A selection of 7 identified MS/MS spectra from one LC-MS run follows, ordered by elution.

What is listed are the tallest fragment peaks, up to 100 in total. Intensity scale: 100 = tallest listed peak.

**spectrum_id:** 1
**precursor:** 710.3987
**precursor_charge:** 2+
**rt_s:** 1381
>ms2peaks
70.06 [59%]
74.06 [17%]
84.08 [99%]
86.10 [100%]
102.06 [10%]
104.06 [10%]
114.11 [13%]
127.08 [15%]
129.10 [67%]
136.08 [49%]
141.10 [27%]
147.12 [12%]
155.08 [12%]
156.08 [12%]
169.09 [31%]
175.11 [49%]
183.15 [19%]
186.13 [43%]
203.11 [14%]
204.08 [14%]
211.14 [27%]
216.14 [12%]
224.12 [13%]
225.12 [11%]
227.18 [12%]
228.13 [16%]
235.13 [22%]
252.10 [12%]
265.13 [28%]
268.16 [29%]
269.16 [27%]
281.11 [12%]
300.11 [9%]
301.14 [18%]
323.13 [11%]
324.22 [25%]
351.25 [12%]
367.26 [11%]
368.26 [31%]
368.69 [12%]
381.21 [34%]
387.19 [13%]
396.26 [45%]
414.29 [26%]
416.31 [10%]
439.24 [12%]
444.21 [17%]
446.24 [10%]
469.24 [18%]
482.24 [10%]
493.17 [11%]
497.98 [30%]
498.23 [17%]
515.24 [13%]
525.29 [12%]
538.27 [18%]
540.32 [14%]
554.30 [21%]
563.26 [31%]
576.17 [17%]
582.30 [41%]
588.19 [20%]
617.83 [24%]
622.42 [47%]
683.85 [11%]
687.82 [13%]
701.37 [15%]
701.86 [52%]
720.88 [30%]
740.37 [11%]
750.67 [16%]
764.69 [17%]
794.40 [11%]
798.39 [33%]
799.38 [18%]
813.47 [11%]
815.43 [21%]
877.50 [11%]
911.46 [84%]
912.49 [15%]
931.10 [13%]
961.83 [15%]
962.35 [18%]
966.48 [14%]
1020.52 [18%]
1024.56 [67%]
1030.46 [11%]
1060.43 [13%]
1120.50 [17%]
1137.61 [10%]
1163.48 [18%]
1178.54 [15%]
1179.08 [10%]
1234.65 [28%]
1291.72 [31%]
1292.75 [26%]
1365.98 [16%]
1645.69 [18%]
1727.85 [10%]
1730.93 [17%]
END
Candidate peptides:
1) KGPIILEMVTYR, probability 0.99
Molecular formula: C65H110N16O17S; Error: -8.9 ppm; Bond coverage: 8 of 11; Taxon: Apis mellifera; Stretches of unproven order: E7-V9, T10-Y11
Peak assignments: 86.10 = L/I immonium; 84.08 = K-NH3 immonium; 911.46 = y7; 1024.56 = y8; 70.06 = P immonium; 701.86 = prec-NH3++; 136.08 = Y immonium; 175.11 = y1; 622.42 = b6; 396.26 = b4; 186.13 = b2; 798.39 = y6; 169.09 = b2-NH3; 1291.72 = y11; 268.16 = internal-GPI; 1234.65 = y10; 324.22 = internal-PII; 617.83 = y10++; 799.38 = y6 M+1; 74.06 = T immonium; 439.24 = y3; 1137.61 = y9

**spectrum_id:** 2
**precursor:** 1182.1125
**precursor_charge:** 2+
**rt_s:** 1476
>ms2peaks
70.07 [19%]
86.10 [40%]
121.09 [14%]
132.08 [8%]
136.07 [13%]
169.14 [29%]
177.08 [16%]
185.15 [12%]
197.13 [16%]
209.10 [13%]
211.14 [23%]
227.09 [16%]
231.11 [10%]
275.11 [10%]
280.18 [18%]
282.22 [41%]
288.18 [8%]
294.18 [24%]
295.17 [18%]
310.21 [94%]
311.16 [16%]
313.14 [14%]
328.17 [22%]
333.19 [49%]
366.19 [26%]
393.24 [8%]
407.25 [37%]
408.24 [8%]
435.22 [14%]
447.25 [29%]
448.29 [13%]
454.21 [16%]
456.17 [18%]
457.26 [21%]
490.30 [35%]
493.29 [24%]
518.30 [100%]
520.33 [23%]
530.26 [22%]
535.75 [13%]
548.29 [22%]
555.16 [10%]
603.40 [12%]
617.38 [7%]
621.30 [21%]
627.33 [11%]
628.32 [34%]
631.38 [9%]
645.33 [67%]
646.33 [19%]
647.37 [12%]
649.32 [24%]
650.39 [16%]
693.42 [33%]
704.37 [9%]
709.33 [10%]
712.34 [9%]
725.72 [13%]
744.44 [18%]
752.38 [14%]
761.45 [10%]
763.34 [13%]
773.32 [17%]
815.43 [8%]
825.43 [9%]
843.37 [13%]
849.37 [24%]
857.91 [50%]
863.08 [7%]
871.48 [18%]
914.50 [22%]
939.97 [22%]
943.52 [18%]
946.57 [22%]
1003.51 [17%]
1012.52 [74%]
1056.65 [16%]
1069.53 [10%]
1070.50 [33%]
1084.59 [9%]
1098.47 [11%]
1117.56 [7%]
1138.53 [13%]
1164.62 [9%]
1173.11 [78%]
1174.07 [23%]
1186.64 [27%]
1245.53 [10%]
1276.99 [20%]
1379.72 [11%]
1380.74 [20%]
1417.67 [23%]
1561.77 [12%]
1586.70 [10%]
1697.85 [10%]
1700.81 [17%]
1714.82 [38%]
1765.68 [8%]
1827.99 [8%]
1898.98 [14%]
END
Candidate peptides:
1) EPIPVIPTVHYNMGGIPTNWK, probability 0.99
Molecular formula: C110H167N27O29S; Error: -1.7 ppm; Bond coverage: 11 of 20; Taxon: Apis mellifera; Stretches of unproven order: E1-I3, P4-V5, P7-V9, H10-Y11, M13-G14, G15-I16, W20-K21
Peak assignments: 518.30 = b5-H2O; 310.21 = internal-IPV; 1173.11 = prec-H2O++; 1012.52 = y18++; 645.33 = y5; 857.91 = y15++; 333.19 = y2; 86.10 = L/I immonium; 1714.82 = y15; 628.32 = y5-NH3; 447.25 = y3; 1417.67 = y12; 914.50 = y16++; 530.26 = y4-H2O; 548.29 = y4; 946.57 = b9; 70.07 = P immonium; 646.33 = y5 M+1; 1003.51 = y9; 1898.98 = b18-H2O; 209.10 = b2-H2O; 136.07 = Y immonium; 627.33 = y5-H2O; 709.33 = y12++; 1697.85 = y15-NH3; 631.38 = b6-H2O; 712.34 = internal-PTVHYN; 1827.99 = y16; 815.43 = y7; 1117.56 = y10

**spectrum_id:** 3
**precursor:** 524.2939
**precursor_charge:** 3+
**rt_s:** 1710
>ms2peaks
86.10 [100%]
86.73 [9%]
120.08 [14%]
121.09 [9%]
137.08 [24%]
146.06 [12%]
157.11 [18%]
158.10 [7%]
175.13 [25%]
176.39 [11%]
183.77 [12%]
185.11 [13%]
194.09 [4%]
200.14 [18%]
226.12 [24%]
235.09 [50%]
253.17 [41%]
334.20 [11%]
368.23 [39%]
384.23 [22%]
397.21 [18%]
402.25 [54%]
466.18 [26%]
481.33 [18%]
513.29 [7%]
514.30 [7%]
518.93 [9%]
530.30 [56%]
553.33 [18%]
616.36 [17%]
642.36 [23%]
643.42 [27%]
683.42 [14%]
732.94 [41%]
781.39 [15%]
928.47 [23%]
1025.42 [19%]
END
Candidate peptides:
1) DIRPALDFLQNLR, probability 0.99
Molecular formula: C70H115N21O20; Error: -1.8 ppm; Bond coverage: 6 of 12; Taxon: Apis mellifera; Stretches of unproven order: D1-A5, L6-D7, L12-R13
Peak assignments: 530.30 = y4; 402.25 = y3; 642.36 = b11++; 928.47 = b8; 397.21 = internal-PALD; 553.33 = b5; 781.39 = b7; 120.08 = F immonium; 513.29 = y4-NH3

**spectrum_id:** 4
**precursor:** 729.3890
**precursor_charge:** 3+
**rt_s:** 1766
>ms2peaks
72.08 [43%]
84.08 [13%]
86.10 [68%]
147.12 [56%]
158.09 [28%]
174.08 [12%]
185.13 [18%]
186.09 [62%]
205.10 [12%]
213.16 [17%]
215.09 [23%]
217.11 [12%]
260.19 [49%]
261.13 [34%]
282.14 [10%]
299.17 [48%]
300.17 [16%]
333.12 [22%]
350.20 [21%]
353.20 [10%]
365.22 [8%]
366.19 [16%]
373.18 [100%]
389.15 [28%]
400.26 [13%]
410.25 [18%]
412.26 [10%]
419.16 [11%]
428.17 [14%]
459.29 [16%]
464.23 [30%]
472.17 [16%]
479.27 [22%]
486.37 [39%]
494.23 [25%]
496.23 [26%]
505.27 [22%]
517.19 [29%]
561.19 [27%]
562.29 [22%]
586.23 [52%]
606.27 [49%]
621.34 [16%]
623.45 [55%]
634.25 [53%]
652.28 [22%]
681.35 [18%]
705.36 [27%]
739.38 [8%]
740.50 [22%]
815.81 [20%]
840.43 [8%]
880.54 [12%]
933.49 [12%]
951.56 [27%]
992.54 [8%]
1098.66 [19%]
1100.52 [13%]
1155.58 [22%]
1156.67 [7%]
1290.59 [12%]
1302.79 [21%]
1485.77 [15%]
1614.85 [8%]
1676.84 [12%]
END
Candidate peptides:
1) NAIVLGGSDGFGFAAADHLLLK, probability 0.90
Molecular formula: C100H156N26O29; Error: -3.6 ppm; Bond coverage: 10 of 21; Taxon: Apis mellifera; Stretches of unproven order: N1-A2, V4-G10, F11-G12, A15-D17
Peak assignments: 86.10 = L/I immonium; 186.09 = b2; 147.12 = y1; 623.45 = y5; 260.19 = y2; 299.17 = b3; 486.37 = y4; 158.09 = a2; 951.56 = y9; 479.27 = internal-DHLL; 1302.79 = y12; 1098.66 = y10; 366.19 = internal-DHL; 84.08 = K-NH3 immonium; 880.54 = y8; 282.14 = b3-NH3; 992.54 = y20-NH3++

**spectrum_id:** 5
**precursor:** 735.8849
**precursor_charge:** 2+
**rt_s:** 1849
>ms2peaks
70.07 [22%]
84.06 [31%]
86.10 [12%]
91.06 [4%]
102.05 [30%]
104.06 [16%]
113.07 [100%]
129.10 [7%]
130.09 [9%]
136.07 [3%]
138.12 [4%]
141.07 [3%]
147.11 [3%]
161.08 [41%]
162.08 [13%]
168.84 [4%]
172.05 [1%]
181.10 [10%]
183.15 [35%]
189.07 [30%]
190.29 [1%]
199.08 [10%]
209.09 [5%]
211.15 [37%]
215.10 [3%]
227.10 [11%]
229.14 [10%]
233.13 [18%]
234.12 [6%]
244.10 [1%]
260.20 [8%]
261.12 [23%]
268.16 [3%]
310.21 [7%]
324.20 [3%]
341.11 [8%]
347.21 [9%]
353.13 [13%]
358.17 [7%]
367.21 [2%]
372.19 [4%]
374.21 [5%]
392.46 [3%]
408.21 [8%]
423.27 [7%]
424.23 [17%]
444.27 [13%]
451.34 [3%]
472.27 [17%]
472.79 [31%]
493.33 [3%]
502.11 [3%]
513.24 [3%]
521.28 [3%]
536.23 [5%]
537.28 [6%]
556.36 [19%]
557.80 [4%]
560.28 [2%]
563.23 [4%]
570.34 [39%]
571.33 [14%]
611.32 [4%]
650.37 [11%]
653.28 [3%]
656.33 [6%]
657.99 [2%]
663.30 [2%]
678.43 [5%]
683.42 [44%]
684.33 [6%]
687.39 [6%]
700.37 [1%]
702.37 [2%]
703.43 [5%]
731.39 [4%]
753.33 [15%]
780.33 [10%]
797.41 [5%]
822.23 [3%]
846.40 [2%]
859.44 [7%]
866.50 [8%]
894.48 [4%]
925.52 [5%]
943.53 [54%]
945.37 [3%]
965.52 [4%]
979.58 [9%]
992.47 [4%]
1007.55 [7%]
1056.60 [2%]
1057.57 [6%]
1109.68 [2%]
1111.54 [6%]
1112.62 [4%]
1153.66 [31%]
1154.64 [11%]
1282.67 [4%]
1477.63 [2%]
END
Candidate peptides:
1) GMEPLPYIFYLK, probability 0.99
Molecular formula: C73H107N13O17S; Error: -5.2 ppm; Bond coverage: 9 of 11; Taxon: Apis mellifera; Stretches of unproven order: G1-M2, P6-Y7
Peak assignments: 943.53 = y7; 683.42 = y5; 161.08 = a2; 570.34 = y4; 1153.66 = y9; 189.07 = b2; 102.05 = E immonium; 70.07 = P immonium; 472.27 = y7++; 162.08 = a2 M+1; 86.10 = L/I immonium; 260.20 = y2; 129.10 = y1-H2O; 423.27 = y3; 684.33 = internal-PYIFY; 797.41 = internal-PYIFYL; 1282.67 = y10; 521.28 = internal-PYIF; 136.07 = Y immonium; 147.11 = y1; 1056.60 = y8

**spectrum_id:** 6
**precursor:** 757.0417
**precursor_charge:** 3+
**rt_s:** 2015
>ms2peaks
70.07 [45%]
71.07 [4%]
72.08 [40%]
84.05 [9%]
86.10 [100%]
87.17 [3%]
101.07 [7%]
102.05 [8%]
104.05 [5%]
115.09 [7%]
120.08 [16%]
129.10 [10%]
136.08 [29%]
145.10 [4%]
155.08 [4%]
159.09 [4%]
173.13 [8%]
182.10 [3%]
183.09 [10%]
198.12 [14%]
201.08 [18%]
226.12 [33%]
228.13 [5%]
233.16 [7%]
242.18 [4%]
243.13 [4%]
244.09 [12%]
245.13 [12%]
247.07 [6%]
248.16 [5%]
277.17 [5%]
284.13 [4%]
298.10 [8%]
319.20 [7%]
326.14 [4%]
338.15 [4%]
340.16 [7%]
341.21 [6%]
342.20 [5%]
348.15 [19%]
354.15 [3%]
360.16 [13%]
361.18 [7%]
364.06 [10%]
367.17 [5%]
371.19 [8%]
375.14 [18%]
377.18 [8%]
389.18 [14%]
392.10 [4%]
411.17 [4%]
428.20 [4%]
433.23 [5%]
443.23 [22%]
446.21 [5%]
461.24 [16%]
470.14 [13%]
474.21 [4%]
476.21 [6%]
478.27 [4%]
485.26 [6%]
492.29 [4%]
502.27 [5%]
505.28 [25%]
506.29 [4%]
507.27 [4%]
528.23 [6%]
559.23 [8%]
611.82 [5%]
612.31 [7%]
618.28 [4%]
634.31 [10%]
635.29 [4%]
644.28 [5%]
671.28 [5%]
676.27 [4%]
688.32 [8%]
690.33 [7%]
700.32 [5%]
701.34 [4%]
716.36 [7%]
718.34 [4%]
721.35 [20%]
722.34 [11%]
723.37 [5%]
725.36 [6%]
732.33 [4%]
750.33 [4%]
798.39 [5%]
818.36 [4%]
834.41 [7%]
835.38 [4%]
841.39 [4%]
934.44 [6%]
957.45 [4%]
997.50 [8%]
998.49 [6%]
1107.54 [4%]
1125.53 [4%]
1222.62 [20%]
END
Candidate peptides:
1) EAFIMDQVLPQYLSEWATK, probability 0.99
Molecular formula: C105H157N23O31S; Error: -4.6 ppm; Bond coverage: 14 of 18; Taxon: Apis mellifera; Stretches of unproven order: E1-A2, M5-Q7, T18-K19
Peak assignments: 86.10 = L/I immonium; 70.07 = P immonium; 72.08 = V immonium; 226.12 = internal-PQ; 136.08 = Y immonium; 505.28 = y4; 443.23 = b4-H2O; 721.35 = y6; 1222.62 = y10; 348.15 = b3; 201.08 = b2; 375.14 = internal-MDQ; 461.24 = b4; 120.08 = F immonium; 389.18 = internal-PQY; 198.12 = internal-PQ-CO; 360.16 = internal-IMD; 244.09 = internal-DQ; 245.13 = internal-IM; 129.10 = y1-H2O; 634.31 = y5; 997.50 = y8; 102.05 = a1; 319.20 = y3; 834.41 = y7; 361.18 = y6++; 101.07 = Q immonium; 998.49 = y8 M+1; 934.44 = b8; 248.16 = y2; 104.05 = M immonium; 502.27 = internal-LPQY; 611.82 = y10++; 1125.53 = y9; 835.38 = b7; 718.34 = internal-PQYLSE; 474.21 = internal-MDQV; 818.36 = b7-NH3; 1107.54 = y9-H2O

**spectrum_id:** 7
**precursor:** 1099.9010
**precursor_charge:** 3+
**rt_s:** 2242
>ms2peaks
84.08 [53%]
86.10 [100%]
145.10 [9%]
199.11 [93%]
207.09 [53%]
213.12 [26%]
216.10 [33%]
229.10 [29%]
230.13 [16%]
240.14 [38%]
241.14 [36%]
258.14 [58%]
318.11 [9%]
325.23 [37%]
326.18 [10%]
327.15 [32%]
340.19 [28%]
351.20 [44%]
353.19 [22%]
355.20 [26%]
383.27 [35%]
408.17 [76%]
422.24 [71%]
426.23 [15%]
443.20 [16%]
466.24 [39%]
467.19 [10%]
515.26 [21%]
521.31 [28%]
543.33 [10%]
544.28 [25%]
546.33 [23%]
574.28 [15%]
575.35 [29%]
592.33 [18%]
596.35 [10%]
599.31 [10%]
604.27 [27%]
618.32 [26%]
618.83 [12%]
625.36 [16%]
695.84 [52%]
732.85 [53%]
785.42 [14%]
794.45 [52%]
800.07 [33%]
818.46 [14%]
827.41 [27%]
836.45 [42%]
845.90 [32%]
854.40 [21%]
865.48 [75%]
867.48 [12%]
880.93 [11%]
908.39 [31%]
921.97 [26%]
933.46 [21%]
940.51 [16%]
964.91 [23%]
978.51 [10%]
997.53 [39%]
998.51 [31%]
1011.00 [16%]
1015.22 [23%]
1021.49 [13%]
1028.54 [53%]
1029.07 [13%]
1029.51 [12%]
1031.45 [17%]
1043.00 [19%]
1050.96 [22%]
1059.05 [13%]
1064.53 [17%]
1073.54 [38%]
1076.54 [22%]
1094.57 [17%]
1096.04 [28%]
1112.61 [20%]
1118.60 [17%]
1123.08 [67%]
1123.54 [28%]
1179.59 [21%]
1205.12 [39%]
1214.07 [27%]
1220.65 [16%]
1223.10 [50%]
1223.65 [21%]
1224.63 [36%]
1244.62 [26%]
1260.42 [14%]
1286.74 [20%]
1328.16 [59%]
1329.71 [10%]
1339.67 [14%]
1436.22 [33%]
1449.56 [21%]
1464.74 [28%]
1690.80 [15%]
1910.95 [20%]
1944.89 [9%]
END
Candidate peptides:
1) ISGLGTNPLSLGMGASGGDKFLLDMATTAVAFGK, probability 0.90
Molecular formula: C145H237N37O46S2; Error: +0.8 ppm; Bond coverage: 13 of 33; Taxon: Apis mellifera; Stretches of unproven order: I1-G3, L4-N7, P8-L9, M13-L22, L23-M25, F32-K34
Peak assignments: 86.10 = L/I immonium; 865.48 = y9; 422.24 = y4; 1123.08 = y23++; 1328.16 = y27++; 258.14 = b3; 84.08 = K-NH3 immonium; 1028.54 = b22-H2O++; 794.45 = y8; 1223.10 = y25++; 351.20 = y3; 836.45 = b9-NH3; 240.14 = b3-H2O; 1224.63 = y12; 216.10 = internal-GAS; 521.31 = y5; 1214.07 = y25-H2O++; 1179.59 = y24++; 1223.65 = b13-H2O; 1910.95 = y19-H2O; 592.33 = y6; 1094.57 = y22++; 940.51 = b10; 426.23 = internal-TNPL; 978.51 = y10-H2O; 318.11 = internal-DMA

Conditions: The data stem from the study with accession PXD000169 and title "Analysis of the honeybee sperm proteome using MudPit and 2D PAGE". The sample was sourced from Apis mellifera. The study catalogues the proteins of honeybee sperm. Sperm was separated from seminal fluid of pooled ejaculates from sexually mature males and analysed by 2D PAGE with LC-MS of spots and by gel-free MudPIT. Conditions of this sample: material: sperm; time: adult male, 2-3 weeks after emergence; method: MudPIT, strong cation exchange then C18, Agilent QTOF. Proteolysis: trypsin.